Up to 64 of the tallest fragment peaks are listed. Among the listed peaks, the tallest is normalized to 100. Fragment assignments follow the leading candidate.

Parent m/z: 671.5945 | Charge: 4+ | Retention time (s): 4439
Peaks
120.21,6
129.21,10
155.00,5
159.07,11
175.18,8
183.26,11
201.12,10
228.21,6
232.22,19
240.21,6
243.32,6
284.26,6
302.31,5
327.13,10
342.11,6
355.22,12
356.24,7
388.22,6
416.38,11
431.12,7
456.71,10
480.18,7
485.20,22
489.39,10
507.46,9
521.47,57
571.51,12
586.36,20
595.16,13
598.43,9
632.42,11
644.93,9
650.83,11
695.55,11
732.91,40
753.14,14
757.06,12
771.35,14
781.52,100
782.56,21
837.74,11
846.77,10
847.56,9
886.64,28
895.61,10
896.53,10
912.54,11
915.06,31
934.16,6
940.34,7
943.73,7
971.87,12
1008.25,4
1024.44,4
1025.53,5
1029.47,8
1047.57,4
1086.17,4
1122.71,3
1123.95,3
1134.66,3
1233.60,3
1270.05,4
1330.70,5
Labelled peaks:
  175.18 y1+ +R
  232.22 y2+ +G
  732.91 y12++
  781.52 y13++ +P
  521.47 y13+++
  886.64 y15++ +PL
  915.06 y16++ +G
  971.87 y17++ +L
  1029.47 y18++ +D
  1086.17 y19++ +N
  1134.66 y20++ +P
  757.06 y20+++
  302.31 b3+ +TSL
  416.38 b4+ +N
  912.54 b9+
  1122.71 b11+ +PL
  284.26 b3-H2O+
  895.61 b9-NH3+
  388.22 a4+
  489.39 y12+++ or y8-H2O++
  159.07 imm. W
Putative peptide: TSLNPNDLGPLPPGWEERIHLDGR
Match confidence: 99%
Molecular formula: C118H183N35O37
Theoretical neutral mass: 2682.3514 Da
Precursor mass error: -0.9 ppm
Cleavages seen: 11 of 23
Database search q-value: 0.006
From protein: E3 ubiquitin-protein ligase NEDD4-like (NEDD4L, Q96PU5)
Organism: Homo sapiens
Neutral mass: 2682.349 Da

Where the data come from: Species: Homo sapiens. Interactome study of the invadopodia scaffold protein TKS5 (SH3PXD2A) in MDA-MB-231 breast cancer cells plated for 90 min on fibrillar type I collagen. Anti-GFP immunoprecipitates from cells stably expressing TKS5-GFP were compared with those from parental cells not expressing TKS5-GFP, in biological triplicate. Conditions of this sample: strain: MDA-MB-231; material: cell lysate; treatment: plated on fibrillar type I collagen; time: 90 min on collagen; extract: anti-GFP immunoprecipitation (GFP-Trap), on-bead digest. Digest: trypsin. MS instrument: Orbitrap Fusion | fragmentation: HCD. Fragment m/z values are accurate only to about 0.5.